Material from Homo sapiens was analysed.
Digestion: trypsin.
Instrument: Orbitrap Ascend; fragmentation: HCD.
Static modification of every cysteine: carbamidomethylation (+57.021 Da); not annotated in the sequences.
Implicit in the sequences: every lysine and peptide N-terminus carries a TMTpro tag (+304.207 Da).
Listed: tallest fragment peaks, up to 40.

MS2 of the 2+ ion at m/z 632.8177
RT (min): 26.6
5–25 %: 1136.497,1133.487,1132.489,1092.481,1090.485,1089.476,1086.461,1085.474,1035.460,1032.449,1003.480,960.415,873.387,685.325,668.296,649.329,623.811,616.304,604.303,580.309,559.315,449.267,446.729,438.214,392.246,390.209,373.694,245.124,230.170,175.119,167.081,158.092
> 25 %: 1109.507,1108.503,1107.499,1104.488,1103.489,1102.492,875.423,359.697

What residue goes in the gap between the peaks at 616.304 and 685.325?
Peak-to-peak difference 69.021; matches serine (S) with dehydration, residue mass 69.021.

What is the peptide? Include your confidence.
SGMS[Dehydrated]PEQSR
Est. probability: 90%

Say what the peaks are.
y1-NH3 at 158.092, y1 at 175.119, y2-NH3 at 245.124, y3 at 390.209, b1 at 392.246, b2 at 449.267, b3 at 580.309, y5 at 616.304, prec-H2O²⁺ at 623.811, b4 at 649.329, y6-NH3 at 668.296, y6 at 685.325, y8 at 873.387, b6 at 875.423, b7 at 1003.480

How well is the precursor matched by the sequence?
Calculated m/z 632.8174 implies an error of +0.5 ppm.